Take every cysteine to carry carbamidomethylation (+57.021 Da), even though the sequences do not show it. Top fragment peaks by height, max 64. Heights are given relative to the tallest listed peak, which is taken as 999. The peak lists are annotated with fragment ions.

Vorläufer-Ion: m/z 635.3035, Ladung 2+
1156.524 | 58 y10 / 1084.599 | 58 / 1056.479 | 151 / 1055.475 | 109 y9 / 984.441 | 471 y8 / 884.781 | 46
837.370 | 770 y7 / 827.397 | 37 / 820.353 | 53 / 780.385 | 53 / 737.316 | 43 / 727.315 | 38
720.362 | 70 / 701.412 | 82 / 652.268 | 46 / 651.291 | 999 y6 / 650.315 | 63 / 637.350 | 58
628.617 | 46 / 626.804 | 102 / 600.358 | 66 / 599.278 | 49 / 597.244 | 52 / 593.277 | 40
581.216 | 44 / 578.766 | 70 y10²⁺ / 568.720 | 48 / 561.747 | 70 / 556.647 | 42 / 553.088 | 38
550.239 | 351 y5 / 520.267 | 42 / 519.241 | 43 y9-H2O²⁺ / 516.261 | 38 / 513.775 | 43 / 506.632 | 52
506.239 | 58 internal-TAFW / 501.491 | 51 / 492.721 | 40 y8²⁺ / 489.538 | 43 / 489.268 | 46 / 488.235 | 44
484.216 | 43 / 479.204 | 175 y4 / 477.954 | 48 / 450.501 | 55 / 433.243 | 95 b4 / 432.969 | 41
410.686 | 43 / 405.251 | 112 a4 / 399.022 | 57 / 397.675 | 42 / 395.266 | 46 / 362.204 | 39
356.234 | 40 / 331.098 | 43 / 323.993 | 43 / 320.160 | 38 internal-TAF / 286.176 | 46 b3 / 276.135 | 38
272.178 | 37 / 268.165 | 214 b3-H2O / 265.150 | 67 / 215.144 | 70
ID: LTAFWTACGSR
Confidence: 0.99
Modified residues: only the fixed ones | Calculated monoisotopic mass: 1268.5972 Da | Matched intensity: 59% | Cleavages seen: 7 of 10 | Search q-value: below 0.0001 | Organism: Brucella abortus | Order not fixed by the main ion series: C8-R11

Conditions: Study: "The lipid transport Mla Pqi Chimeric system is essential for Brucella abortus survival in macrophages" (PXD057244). Sample organism: Brucella abortus. The protease here was trypsin. Measurements were performed with timsTOF Pro as the instrument.